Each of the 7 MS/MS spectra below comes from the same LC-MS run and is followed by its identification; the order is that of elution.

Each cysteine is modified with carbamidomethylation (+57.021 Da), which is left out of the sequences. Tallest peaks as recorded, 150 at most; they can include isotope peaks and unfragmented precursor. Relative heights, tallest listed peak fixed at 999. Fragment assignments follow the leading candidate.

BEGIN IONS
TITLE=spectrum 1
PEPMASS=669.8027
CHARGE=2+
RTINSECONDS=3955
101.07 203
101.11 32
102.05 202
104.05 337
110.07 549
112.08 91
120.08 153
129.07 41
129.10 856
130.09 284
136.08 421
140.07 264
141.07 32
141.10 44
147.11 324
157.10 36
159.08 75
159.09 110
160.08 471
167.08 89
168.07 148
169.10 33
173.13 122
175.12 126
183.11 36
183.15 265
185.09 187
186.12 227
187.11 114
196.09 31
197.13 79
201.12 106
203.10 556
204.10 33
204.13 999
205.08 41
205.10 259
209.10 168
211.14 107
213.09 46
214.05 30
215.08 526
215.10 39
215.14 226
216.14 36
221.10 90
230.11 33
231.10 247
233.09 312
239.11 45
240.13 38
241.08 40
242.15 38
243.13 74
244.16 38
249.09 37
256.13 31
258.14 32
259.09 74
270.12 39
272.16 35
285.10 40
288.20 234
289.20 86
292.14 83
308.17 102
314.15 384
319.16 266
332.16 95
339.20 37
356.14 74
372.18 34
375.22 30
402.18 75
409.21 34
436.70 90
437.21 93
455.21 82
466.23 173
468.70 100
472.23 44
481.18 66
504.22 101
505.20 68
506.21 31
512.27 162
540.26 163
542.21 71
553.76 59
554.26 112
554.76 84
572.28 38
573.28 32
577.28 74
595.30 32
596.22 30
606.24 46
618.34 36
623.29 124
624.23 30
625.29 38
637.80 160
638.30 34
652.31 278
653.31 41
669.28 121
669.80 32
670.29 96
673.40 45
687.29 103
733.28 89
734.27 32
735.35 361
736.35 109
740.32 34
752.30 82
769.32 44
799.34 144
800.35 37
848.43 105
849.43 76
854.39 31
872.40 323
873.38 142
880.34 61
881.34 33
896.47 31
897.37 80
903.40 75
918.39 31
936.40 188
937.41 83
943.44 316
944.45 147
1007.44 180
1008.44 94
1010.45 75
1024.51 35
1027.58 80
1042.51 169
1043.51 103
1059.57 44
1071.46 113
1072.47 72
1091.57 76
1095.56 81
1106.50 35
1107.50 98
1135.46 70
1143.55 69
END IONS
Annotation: 147.11 y1, 204.13 y2, 319.16 y3, 466.23 y4, 652.31 y5, 799.34 y6, 936.40 y7, 468.70 y7^2+, 1007.44 y8, 504.22 y8^2+, 1106.50 y9, 553.76 y9^2+, 233.09 b2, 332.16 b3, 540.26 b5, 687.29 b6, 873.38 b7, 1135.46 b9, 129.10 y1-18, 130.09 y1-17, 186.12 y2-18, 187.11 y2-17, 735.35 y6-64, 872.40 y7-64, 918.39 y7-18, 436.70 y7-64^2+, 943.44 y8-64, 472.23 y8-64^2+, 1042.51 y9-64, 1143.55 y10-64, 215.08 b2-18, 314.15 b3-18, 623.29 b6-64, 1071.46 b9-64, 205.10 a2, 637.80 parent-64^2+, 669.80 parent^2+, 272.16 int(TVA), 308.17 int(VAH), 356.14 int(AHM(ox)), 409.21 int(TVAH), 455.21 int(VAHM(ox)), 542.21 int(AHM(ox)W), 596.22 int(M(ox)WFD), 101.11 imm. K, 104.05 imm. M, 110.07 imm. H, 120.08 imm. F, 159.09 imm. W, 437.21 y7-64^2+ 13C, 638.30 parent-64^2+ 13C, 653.31 y5 13C, 736.35 y6-64 13C, 800.35 y6 13C, 937.41 y7 13C, 944.45 y8-64 13C, 1008.44 y8 13C, 1043.51 y9-64 13C, 1072.47 b9-64 13C
Plausible peptides:
1) MTVAHM(ox)WFDGK 99%
Intensity explained: 56%

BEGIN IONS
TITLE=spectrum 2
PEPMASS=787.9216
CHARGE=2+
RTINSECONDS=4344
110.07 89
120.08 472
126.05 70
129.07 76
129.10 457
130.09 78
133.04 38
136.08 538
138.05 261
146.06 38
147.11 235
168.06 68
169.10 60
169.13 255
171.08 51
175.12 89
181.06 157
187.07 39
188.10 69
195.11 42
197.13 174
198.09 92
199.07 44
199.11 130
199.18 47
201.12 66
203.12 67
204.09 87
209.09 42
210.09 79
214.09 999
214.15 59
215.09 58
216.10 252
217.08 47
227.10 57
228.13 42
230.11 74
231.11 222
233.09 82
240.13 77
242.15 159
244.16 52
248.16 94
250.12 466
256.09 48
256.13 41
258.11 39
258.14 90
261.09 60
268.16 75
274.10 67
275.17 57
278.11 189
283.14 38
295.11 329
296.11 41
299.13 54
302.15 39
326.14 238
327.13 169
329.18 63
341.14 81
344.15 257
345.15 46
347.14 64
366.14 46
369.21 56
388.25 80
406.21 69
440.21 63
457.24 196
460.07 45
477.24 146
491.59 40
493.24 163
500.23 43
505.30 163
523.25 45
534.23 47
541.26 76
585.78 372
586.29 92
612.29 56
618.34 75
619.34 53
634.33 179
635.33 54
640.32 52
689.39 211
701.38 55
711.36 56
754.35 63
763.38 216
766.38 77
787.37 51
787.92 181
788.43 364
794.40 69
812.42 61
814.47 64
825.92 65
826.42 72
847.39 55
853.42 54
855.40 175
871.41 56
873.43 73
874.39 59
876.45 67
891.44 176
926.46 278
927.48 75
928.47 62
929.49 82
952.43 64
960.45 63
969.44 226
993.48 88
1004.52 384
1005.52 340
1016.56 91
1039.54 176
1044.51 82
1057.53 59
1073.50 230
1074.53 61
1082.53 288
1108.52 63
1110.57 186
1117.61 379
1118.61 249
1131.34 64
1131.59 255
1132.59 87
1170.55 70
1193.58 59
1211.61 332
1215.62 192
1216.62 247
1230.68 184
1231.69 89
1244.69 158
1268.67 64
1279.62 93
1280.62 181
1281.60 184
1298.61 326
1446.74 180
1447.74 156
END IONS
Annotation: 175.12 y1, 477.24 y5, 689.39 y7, 1016.56 y10, 1131.59 y11, 1244.69 y12, 1446.74 y14, 199.11 b2-17, 541.26 b5-18, 787.92 parent^2+, 1132.59 y11 13C, 1447.74 y14 13C
Plausible peptides:
1) KSDIDEVVLVGGSTR 90%
Intensity explained: 9%

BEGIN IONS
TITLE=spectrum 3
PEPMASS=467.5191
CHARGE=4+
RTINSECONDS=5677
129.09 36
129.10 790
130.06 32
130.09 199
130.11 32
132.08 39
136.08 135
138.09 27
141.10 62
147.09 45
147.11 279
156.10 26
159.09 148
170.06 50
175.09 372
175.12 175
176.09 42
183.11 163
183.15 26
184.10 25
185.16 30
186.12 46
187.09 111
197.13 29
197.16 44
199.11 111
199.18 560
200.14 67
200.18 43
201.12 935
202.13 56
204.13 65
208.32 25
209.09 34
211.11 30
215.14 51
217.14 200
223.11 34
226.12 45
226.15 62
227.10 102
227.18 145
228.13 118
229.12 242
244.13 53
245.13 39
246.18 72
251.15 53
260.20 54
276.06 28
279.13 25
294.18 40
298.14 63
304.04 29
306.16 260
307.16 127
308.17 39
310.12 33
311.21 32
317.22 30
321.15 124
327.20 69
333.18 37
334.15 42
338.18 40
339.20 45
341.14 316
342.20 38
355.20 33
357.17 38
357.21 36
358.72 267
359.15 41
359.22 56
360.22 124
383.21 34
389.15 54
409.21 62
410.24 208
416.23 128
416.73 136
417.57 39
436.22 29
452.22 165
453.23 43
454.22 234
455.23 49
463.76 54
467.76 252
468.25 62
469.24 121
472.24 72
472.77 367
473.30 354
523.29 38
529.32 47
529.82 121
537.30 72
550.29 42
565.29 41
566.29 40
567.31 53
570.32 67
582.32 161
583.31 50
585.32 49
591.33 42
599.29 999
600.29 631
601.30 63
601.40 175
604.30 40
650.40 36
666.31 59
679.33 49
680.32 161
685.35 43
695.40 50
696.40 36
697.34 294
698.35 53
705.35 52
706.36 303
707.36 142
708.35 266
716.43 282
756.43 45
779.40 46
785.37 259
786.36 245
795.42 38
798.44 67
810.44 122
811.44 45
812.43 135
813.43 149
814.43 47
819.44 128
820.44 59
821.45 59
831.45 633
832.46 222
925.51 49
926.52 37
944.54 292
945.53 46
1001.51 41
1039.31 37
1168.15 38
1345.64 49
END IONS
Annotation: 147.11 y1, 246.18 y2, 360.22 y3, 473.30 y4, 601.40 y5, 716.43 y6, 358.72 y6^2+, 831.45 y7, 416.23 y7^2+, 944.54 y8, 472.77 y8^2+, 529.32 y9^2+, 229.12 b2, 357.21 b3, 583.31 b5, 697.34 b6, 810.44 b7, 129.10 y1-18, 130.09 y1-17, 813.43 y7-18, 463.76 y8-18^2+, 211.11 b2-18, 339.20 b3-18, 565.29 b5-18, 679.33 b6-18, 680.32 b6-17, 567.31 b10-18^2+, 201.12 a2, 327.20 int(LNV), 341.14 int(PEN), 342.20 int(LLD), 359.15 int(DDK), 469.24 int(KPEN), 472.24 int(LDDK), 130.11 y1-18 13C, 202.13 a2 13C, 359.22 y6^2+ 13C, 416.73 y7^2+ 13C, 814.43 y7-18 13C, 832.46 y7 13C, 945.53 y8 13C
Plausible peptides:
1) DLKPENLLLDDKLNVK 99%
Intensity explained: 42% | From protein: non-specific serine/threonine protein kinase (MEDL_55897, A0A8S3UD62) | Position in protein: 140-155

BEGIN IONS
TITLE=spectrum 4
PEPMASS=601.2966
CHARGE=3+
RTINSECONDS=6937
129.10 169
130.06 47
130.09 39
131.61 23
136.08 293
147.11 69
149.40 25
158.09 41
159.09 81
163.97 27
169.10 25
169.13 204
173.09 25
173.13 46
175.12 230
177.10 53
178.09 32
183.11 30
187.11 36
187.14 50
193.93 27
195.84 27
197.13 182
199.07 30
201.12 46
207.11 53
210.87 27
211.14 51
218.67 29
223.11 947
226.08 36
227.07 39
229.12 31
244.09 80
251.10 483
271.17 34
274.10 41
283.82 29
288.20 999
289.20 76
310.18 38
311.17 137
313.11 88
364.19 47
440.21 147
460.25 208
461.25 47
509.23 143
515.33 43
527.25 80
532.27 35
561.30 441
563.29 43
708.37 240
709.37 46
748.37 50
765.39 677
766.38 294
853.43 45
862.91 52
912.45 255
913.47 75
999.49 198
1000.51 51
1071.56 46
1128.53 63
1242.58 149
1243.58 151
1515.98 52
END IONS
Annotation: 175.12 y1, 288.20 y2, 460.25 y4, 561.30 y5, 708.37 y6, 765.39 y7, 912.45 y8, 999.49 y9, 1128.53 y10, 1242.58 y11, 251.10 b2, 364.19 b3, 158.09 y1-17, 271.17 y2-17, 748.37 y7-17, 223.11 a2, 169.13 int(PV-28), 197.13 int(PV), 201.12 int(DL-28), 211.14 int(LP), 226.08 int(NE-18), 229.12 int(DL), 244.09 int(NE), 274.10 int(TGD), 311.17 int(PVN), 440.21 int(PVNE), 527.25 int(PVNES), 136.08 imm. Y, 289.20 y2 13C, 709.37 y6 13C, 1243.58 y11 13C
Plausible peptides:
1) SYLPVNESFGFTGDLR 99%
Intensity explained: 76% | From protein: EEF2 (MEDL_35981, A0A8S3SN06) | Position in protein: 160-175

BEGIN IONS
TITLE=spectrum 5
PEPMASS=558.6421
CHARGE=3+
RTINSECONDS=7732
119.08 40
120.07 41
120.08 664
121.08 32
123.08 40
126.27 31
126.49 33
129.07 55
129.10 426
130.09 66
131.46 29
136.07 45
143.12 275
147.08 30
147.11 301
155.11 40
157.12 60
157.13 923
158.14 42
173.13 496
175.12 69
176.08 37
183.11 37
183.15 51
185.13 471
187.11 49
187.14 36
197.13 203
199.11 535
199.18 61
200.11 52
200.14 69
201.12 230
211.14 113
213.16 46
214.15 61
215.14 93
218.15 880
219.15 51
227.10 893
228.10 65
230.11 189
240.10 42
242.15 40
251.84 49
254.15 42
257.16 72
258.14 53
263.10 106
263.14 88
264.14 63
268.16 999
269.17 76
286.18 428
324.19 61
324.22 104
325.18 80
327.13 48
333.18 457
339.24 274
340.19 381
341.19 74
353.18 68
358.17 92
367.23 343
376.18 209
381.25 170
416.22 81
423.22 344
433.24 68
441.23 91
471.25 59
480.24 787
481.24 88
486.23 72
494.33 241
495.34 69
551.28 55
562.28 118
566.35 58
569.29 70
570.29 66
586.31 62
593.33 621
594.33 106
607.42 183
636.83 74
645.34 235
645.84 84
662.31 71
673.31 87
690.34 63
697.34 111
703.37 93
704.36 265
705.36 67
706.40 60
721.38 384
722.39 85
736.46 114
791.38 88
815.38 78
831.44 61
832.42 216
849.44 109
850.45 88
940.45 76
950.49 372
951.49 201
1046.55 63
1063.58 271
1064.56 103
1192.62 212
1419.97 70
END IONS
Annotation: 147.11 y1, 218.15 y2, 333.18 y3, 480.24 y4, 593.33 y5, 721.38 y6, 849.44 y7, 950.49 y8, 1063.58 y9, 1192.62 y10, 645.34 y11^2+, 185.13 b2, 286.18 b3, 129.10 y1-18, 130.09 y1-17, 200.14 y2-18, 201.12 y2-17, 703.37 y6-18, 704.36 y6-17, 831.44 y7-18, 832.42 y7-17, 416.22 y7-18^2+, 1046.55 y9-17, 636.83 y11-17^2+, 268.16 b3-18, 367.23 b4-18, 706.40 b7-18, 1064.56 b10-17, 157.13 a2, 187.14 int(LT-28), 197.13 int(VP), 199.11 int(PE-28), 214.15 int(QI-28), 215.14 int(LT), 227.10 int(PE), 230.11 int(TQ), 242.15 int(QI), 263.10 int(FD), 340.19 int(PEL), 358.17 int(TQQ), 376.18 int(IFD), 441.23 int(PELT), 471.25 int(LTQQ), 569.29 int(PELTQ), 697.34 int(PELTQQ), 120.08 imm. F, 121.08 imm. F 13C, 158.14 a2 13C, 200.11 int(PE-28) 13C, 219.15 y2 13C, 228.10 int(PE) 13C, 269.17 b3-18 13C, 481.24 y4 13C, 594.33 y5 13C, 645.84 y11^2+ 13C, 705.36 y6-17 13C, 722.39 y6 13C, 850.45 y7 13C, 951.49 y8 13C
Plausible peptides:
1) ALTVPELTQQIFDAK 99%
Intensity explained: 75% | From protein: Tubulin beta chain (MEDL_21936, A0A8S3RLV9) | Position in protein: 283-297

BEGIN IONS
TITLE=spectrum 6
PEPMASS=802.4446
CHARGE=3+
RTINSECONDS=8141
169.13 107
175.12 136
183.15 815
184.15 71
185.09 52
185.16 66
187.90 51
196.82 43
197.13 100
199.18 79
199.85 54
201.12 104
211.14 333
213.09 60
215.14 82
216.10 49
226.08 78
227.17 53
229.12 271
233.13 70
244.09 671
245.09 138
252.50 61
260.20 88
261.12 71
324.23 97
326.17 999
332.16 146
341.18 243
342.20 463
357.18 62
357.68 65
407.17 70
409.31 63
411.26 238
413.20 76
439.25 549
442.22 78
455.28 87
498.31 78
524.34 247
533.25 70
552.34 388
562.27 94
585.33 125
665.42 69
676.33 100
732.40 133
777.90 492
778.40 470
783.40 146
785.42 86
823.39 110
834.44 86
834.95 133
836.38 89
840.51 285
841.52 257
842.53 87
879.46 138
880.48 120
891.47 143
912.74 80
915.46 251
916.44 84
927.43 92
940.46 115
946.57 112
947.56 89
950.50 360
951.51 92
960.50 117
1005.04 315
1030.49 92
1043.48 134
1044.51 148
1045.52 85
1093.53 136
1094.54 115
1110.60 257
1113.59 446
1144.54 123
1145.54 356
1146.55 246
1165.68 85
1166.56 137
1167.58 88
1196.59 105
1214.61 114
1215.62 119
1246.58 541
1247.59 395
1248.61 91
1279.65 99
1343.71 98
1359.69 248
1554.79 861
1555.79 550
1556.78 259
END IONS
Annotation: 260.20 y2, 498.31 y4, 585.33 y5, 732.40 y6, 879.46 y7, 950.50 y8, 1113.59 y9, 1214.61 y10, 1554.79 y13, 777.90 y13^2+, 834.44 y14^2+, 1005.04 y17^2+, 1196.59 y10-18, 324.23 int(LLP), 326.17 int(PID), 341.18 int(PDK), 342.20 int(IDL), 439.25 int(PIDL), 455.28 int(IDLL), 552.34 int(PIDLL), 665.42 int(PIDLLL), 778.40 y13^2+ 13C, 834.95 y14^2+ 13C, 951.51 y8 13C, 1555.79 y13 13C
Plausible peptides:
1) SVPIDLLLPDKTYAFFSHTIK 99%
Intensity explained: 40% | From protein: AASS (MEDL_1587, A0A8S3PRE3) | Position in protein: 102-122

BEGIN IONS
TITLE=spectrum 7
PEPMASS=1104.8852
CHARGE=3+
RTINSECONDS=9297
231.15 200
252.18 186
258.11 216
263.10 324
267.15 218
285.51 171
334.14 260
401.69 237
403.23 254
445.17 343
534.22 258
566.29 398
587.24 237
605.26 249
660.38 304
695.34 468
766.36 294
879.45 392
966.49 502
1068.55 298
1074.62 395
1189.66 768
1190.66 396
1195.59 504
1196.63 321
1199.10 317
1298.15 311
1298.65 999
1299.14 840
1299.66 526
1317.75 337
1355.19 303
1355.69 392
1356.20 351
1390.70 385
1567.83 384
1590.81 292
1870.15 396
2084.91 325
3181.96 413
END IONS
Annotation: 660.38 y5, 1074.62 y9, 1189.66 y10, 1317.75 y11, 1567.83 y13, 1298.15 y22^2+, 534.22 b5, 605.26 b6, 445.17 b4-18, 587.24 b6-18, 258.11 int(DAA), 334.14 int(AFD), 1190.66 y10 13C
Plausible peptides:
1) EAFDAAIAELDNLDQESYKDSTLIMQLLR 90%
Intensity explained: 30% | From protein: YWHAB_Q_Z (MEDL_42393, A0A8S3TGS3) | Position in protein: 202-230

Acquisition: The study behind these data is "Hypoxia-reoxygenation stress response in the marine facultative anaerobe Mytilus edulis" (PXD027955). Species of origin: Mytilus edulis. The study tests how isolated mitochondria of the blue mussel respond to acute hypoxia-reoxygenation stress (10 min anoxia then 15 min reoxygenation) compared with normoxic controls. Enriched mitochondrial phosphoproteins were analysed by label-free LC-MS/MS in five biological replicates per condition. Recorded for this sample: material: digestive gland mitochondria; extract: phosphoprotein enrichment; treatment: hypoxia-reoxygenation (10 min anoxia, 15 min reoxygenation). Digest: trypsin. Mass spectrometer: Q Exactive.